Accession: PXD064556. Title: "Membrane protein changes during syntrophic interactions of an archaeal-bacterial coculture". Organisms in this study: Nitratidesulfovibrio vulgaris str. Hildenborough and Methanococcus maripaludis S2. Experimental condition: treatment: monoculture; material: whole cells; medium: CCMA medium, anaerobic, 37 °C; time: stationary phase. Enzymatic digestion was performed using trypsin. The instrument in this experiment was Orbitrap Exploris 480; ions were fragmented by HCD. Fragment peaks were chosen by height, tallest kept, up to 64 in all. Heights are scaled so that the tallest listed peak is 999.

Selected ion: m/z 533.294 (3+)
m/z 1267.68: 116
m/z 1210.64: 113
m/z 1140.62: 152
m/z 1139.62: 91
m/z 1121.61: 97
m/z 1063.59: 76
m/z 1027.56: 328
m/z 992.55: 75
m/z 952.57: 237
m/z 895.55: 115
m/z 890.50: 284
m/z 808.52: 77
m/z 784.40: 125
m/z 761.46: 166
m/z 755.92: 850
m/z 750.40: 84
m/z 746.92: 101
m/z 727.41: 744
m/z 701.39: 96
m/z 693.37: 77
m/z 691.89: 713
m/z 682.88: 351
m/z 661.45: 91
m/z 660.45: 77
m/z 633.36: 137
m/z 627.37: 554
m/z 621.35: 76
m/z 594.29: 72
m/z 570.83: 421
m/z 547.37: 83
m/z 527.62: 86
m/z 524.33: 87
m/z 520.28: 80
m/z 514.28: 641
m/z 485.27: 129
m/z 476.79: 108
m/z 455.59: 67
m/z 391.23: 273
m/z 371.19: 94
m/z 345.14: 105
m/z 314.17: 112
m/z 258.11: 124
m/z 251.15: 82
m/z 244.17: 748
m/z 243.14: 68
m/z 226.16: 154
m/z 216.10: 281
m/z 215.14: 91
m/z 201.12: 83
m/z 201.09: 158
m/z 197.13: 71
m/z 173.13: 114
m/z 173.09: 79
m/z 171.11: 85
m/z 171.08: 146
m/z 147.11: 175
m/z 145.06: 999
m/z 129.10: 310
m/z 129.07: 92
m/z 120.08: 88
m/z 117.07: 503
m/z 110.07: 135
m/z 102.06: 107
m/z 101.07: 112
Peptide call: SGAELLHEKLEFPK - 0.99
Modifications: none
Chemical formula: C73H116N18O22
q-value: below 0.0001
Source protein: tRNA-guanine(15) transglycosylase (tgtA, Q6LZL5)
Location: 560-573
Taxon: Methanococcus maripaludis
Residues the ladder does not order: none
Labelled peaks:
b2: 145.06
y13++: 755.92
y2: 244.17
y12++: 727.41
y11++: 691.89
y8++: 514.28
y10++: 627.37
a2: 117.07
y9++: 570.83
y11-H2O++: 682.88
y8: 1027.56
y1-H2O: 129.10
y7: 890.50
b3: 216.10
y3: 391.23
y1: 147.11
y6: 761.46
int AE: 201.09
y2-H2O: 226.16
y5: 633.36
imm(H): 110.07
y12+++: 485.27
int GAE: 258.11
int GA-CO: 101.07
int AEL: 314.17
imm(E): 102.06
b4: 345.14
y13-H2O++: 746.92
int GAEL: 371.19
int GA: 129.07
int EL-CO: 215.14
imm(F): 120.08
int LH: 251.15
y4: 520.28
int AE-CO: 173.09
int EL: 243.14